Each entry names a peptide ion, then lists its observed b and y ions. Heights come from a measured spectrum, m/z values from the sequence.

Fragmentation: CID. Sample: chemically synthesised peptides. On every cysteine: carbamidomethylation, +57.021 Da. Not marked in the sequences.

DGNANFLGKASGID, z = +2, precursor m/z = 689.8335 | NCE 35
247.129; 4 "y2" | 287.099; 3 "b3" | 304.150; 4 "y3" | 324.172; 1 "y7(2+)" | 358.136; 5 "b4" | 391.182; 8 "y4" | 454.248; 1 "y9(2+)" | 459.227; 1 "b9(2+)" | 462.219; 7 "y5" | 472.179; 5 "b5"
494.746; 2 "b10(2+)" | 511.269; 1 "y10(2+)" | 538.262; 5 "b11(2+)" | 566.773; 25 "b12(2+)" | 590.314; 10 "y6" | 603.809; 5 "y12(2+)" | 619.247; 12 "b6" | 623.315; 100 "b13(2+)" | 632.320; 8 "y13(2+)" | 647.336; 52 "y7"
732.331; 16 "b7" | 760.420; 32 "y8" | 789.353; 5 "b8" | 907.488; 19 "y9" | 917.448; 11 "b9" | 988.485; 21 "b10" | 1021.531; 16 "y10" | 1075.517; 24 "b11" | 1092.568; 4 "y11" | 1132.538; 29 "b12"
1206.611; 1 "y12" | 1245.622; 1 "b13" | 1263.633; 1 "y13"

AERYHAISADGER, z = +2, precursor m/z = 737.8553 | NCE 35
304.162; 6 "y2" | 357.188; 8 "b3" | 361.183; 55 "y3" | 476.210; 1 "y4" | 478.233; 5 "y9(2+)" | 586.278; 2 "b11(2+)" | 634.279; 17 "y6" | 637.815; 31 "y11(2+)" | 650.799; 6 "b12(2+)" | 702.337; 27 "y12(2+)"
728.347; 98 "b6" | 818.400; 1 "y8" | 841.432; 20 "b7" | 955.459; 4 "y9" | 999.501; 2 "b9" | 1114.528; 100 "b10" | 1118.522; 13 "y10" | 1171.549; 12 "b11" | 1274.624; 2 "y11" | 1300.592; 19 "b12"

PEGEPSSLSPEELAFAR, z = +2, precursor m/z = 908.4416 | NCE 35
284.124; 3 "b3" | 393.224; 4 "y3" | 413.167; 27 "b4" | 464.262; 4 "y4" | 510.219; 2 "b5" | 510.261; 2 "y9(2+)" | 577.346; 7 "y5" | 597.251; 2 "b6" | 610.320; 1 "y11(2+)" | 653.836; 1 "y12(2+)"
684.284; 3 "b7" | 702.362; 12 "y13(2+)" | 706.388; 5 "y6" | 766.883; 1 "y14(2+)" | 795.394; 2 "y15(2+)" | 797.368; 13 "b8" | 835.431; 1 "y7" | 859.915; 1 "y16(2+)" | 884.400; 12 "b9" | 932.484; 49 "y8"
981.452; 1 "b10" | 1019.516; 65 "y9" | 1110.495; 2 "b11" | 1132.600; 14 "y10" | 1219.632; 11 "y11" | 1239.538; 3 "b12" | 1306.664; 6 "y12" | 1352.622; 2 "b13" | 1403.717; 100 "y13" | 1423.659; 2 "b14"
1532.759; 1 "y14" | 1570.727; 1 "b15" | 1589.781; 7 "y15" | 1641.764; 1 "b16" | 1718.823; 1 "y16"

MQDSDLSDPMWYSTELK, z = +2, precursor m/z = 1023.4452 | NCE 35
375.133; 3 "b3" | 389.239; 2 "y3" | 462.165; 2 "b4" | 490.287; 5 "y4" | 529.255; 1 "y8(2+)" | 577.192; 30 "b5" | 577.319; 30 "y5" | 690.276; 15 "b6" | 735.353; 1 "y12(2+)" | 740.383; 38 "y6"
777.308; 11 "b7" | 792.866; 1 "y13(2+)" | 836.382; 2 "y14(2+)" | 892.335; 56 "b8" | 926.462; 18 "y7" | 957.925; 2 "y16(2+)" | 989.388; 1 "b9" | 1057.502; 1 "y8" | 1120.429; 10 "b10" | 1154.555; 100 "y9"
1269.582; 38 "y10" | 1306.508; 19 "b11" | 1356.614; 48 "y11" | 1469.571; 29 "b12" | 1469.698; 29 "y12" | 1556.603; 2 "b13" | 1584.725; 4 "y13" | 1657.651; 1 "b14" | 1671.757; 5 "y14" | 1786.693; 13 "b15"
1786.784; 13 "y15" | 1899.778; 2 "b16"

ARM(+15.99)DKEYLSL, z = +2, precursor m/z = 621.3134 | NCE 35
219.134; 11 "y2" | 228.146; 4 "b2" | 309.655; 3 "b5(2+)" | 332.218; 4 "y3" | 374.176; 6 "b6(2+)" | 375.181; 3 "b3" | 376.713; 2 "y6(2+)" | 434.227; 1 "y7(2+)" | 455.708; 15 "b7(2+)" | 490.208; 45 "b4"
495.281; 4 "y4" | 512.250; 100 "b8(2+)" | 555.766; 51 "b9(2+)" | 585.795; 1 "y9(2+)" | 618.303; 1 "b5" | 624.324; 1 "y5" | 747.345; 28 "b6" | 752.419; 9 "y6" | 867.446; 1 "y7" | 910.409; 22 "b7"
1014.481; 3 "y8" | 1023.493; 18 "b8" | 1110.525; 1 "b9"

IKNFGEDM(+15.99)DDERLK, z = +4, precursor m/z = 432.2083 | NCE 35
147.113; 1 "y1" | 208.653; 1 "y3(2+)" | 242.186; 1 "b2" | 252.152; 1 "b4(2+)" | 259.136; 1 "y6(3+)" | 260.197; 1 "y2" | 273.174; 20 "y4(2+)" | 280.663; 1 "b5(2+)" | 308.148; 1 "y7(3+)" | 330.687; 9 "y5(2+)"
345.184; 4 "b6(2+)" | 346.490; 4 "y8(3+)" | 356.229; 1 "b3" | 388.201; 2 "y6(2+)" | 389.505; 1 "y9(3+)" | 402.698; 3 "b7(2+)" | 408.512; 2 "y10(3+)" | 416.298; 13 "y3" | 457.535; 3 "y11(3+)" | 461.719; 6 "y7(2+)"
476.216; 1 "b8(2+)" | 489.545; 3 "b12(3+)" | 495.549; 2 "y12(3+)" | 503.298; 1 "b4" | 519.232; 22 "y8(2+)" | 527.240; 3 "b13(3+)" | 533.729; 6 "b9(2+)" | 538.247; 100 "y13(3+)" | 545.341; 2 "y4" | 560.319; 2 "b5"
583.753; 19 "y9(2+)" | 591.243; 6 "b10(2+)" | 612.264; 13 "y10(2+)" | 655.764; 1 "b11(2+)" | 660.367; 1 "y5" | 685.798; 1 "y11(2+)" | 689.362; 1 "b6" | 733.814; 2 "b12(2+)" | 742.820; 6 "y12(2+)" | 775.394; 1 "y6"
790.357; 1 "b13(2+)" | 804.389; 1 "b7" | 922.430; 1 "y7" | 951.424; 1 "b8" | 1037.457; 1 "y8"

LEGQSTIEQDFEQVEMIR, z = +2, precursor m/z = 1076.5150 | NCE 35
419.243; 18 "y3" | 428.214; 6 "b4" | 515.246; 2 "b5" | 548.286; 41 "y4" | 616.294; 6 "b6" | 647.354; 25 "y5" | 712.330; 9 "y11(2+)" | 729.378; 12 "b7" | 775.413; 31 "y6" | 858.420; 11 "b8"
862.912; 2 "y14(2+)" | 904.456; 25 "y7" | 926.941; 3 "y15(2+)" | 955.452; 32 "y16(2+)" | 986.479; 13 "b9" | 1019.973; 5 "y17(2+)" | 1051.524; 31 "y8" | 1101.506; 12 "b10" | 1166.551; 35 "y9" | 1248.574; 7 "b11"
1294.610; 42 "y10" | 1377.617; 7 "b12" | 1423.652; 100 "y11" | 1505.675; 7 "b13" | 1536.736; 24 "y12" | 1604.744; 14 "b14" | 1637.784; 15 "y13" | 1724.816; 15 "y14" | 1733.786; 8 "b15" | 1852.875; 1 "y15"
1864.827; 3 "b16" | 1909.896; 4 "y16" | 1977.911; 8 "b17"

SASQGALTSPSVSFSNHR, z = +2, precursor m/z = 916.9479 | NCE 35
312.178; 2 "y2" | 374.167; 2 "b4" | 426.221; 2 "y3" | 431.188; 2 "b5" | 502.226; 4 "b6" | 513.253; 7 "y4" | 515.757; 3 "y9(2+)" | 559.273; 1 "y10(2+)" | 615.310; 6 "b7" | 660.321; 11 "y5"
666.339; 3 "y12(2+)" | 701.857; 2 "y13(2+)" | 716.357; 6 "b8" | 730.368; 11 "y14(2+)" | 747.353; 35 "y6" | 794.397; 8 "y15(2+)" | 803.389; 8 "b9" | 837.913; 24 "y16(2+)" | 846.422; 7 "y7" | 873.432; 6 "y17(2+)"
900.442; 5 "b10" | 933.454; 4 "y8" | 987.474; 4 "b11" | 1030.506; 100 "y9" | 1086.543; 4 "b12" | 1117.538; 72 "y10" | 1173.575; 2 "b13" | 1218.586; 65 "y11" | 1320.643; 2 "b14" | 1331.670; 28 "y12"
1402.707; 4 "y13" | 1407.675; 2 "b15" | 1459.729; 9 "y14" | 1521.718; 1 "b16" | 1587.787; 1 "y15" | 1658.777; 5 "b17" | 1674.819; 1 "y16"

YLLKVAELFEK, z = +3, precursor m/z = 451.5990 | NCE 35
147.113; 1 "y1" | 212.116; 1 "y3(2+)" | 268.658; 1 "y4(2+)" | 276.155; 1 "y2" | 277.155; 11 "b2" | 309.205; 1 "b5(2+)" | 333.179; 1 "y5(2+)" | 344.723; 1 "b6(2+)" | 368.697; 1 "y6(2+)" | 390.239; 1 "b3"
409.245; 2 "b7(2+)" | 418.232; 1 "y7(2+)" | 423.224; 5 "y3" | 465.787; 1 "b8(2+)" | 482.279; 2 "y8(2+)" | 518.334; 1 "b4" | 536.308; 4 "y4" | 539.321; 100 "b9(2+)" | 595.363; 17 "y10(2+)" | 603.842; 1 "b10(2+)"
617.402; 1 "b5" | 665.350; 2 "y5" | 688.439; 1 "b6" | 736.388; 2 "y6" | 817.482; 2 "b7" | 835.456; 4 "y7" | 930.566; 1 "b8" | 963.551; 1 "y8" | 1076.635; 1 "y9" | 1077.634; 1 "b9"

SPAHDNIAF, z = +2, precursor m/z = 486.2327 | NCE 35
166.086; 41 "y1" | 185.092; 1 "b2" | 237.123; 24 "y2" | 256.129; 1 "b3" | 311.633; 1 "b6(2+)" | 350.207; 1 "y3" | 358.672; 1 "y6(2+)" | 368.175; 8 "b7(2+)" | 393.188; 1 "b4" | 394.190; 1 "y7(2+)"
403.693; 75 "b8(2+)" | 442.717; 1 "y8(2+)" | 464.250; 2 "y4" | 508.215; 1 "b5" | 579.277; 1 "y5" | 622.258; 2 "b6" | 716.336; 1 "y6" | 735.342; 46 "b7" | 787.373; 1 "y7" | 806.379; 100 "b8"
884.426; 1 "y8"

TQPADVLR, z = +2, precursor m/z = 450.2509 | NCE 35
175.119; 1 "y1" | 230.114; 100 "b2" | 287.171; 1 "y5(2+)" | 288.203; 1 "y2" | 327.166; 1 "b3" | 335.698; 24 "y6(2+)" | 387.271; 3 "y3" | 398.203; 1 "b4" | 502.298; 2 "y4" | 513.230; 1 "b5"
573.336; 2 "y5" | 612.299; 1 "b6" | 725.383; 1 "b7" | 798.447; 1 "y7"

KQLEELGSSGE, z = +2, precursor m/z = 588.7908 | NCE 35
205.082; 17 "y2" | 257.161; 3 "b2" | 292.114; 22 "y3" | 370.245; 15 "b3" | 371.211; 5 "b6(2+)" | 379.146; 12 "y4" | 436.167; 63 "y5" | 443.237; 1 "b8(2+)" | 486.753; 1 "b9(2+)" | 499.287; 28 "b4"
515.264; 6 "b10(2+)" | 549.251; 48 "y6" | 628.330; 46 "b5" | 678.294; 31 "y7" | 741.414; 100 "b6" | 798.436; 28 "b7" | 807.337; 24 "y8" | 885.468; 51 "b8" | 920.421; 12 "y9" | 972.500; 39 "b9"
1029.521; 26 "b10" | 1048.479; 1 "y10"

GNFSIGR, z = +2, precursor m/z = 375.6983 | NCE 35
172.072; 38 "b2" | 175.119; 3 "y1" | 232.140; 46 "y2" | 290.166; 16 "y5(2+)" | 319.140; 45 "b3" | 345.224; 73 "y3" | 347.188; 4 "y6(2+)" | 406.172; 15 "b4" | 432.257; 100 "y4" | 519.256; 10 "b5"
576.278; 1 "b6" | 579.325; 87 "y5" | 693.368; 1 "y6"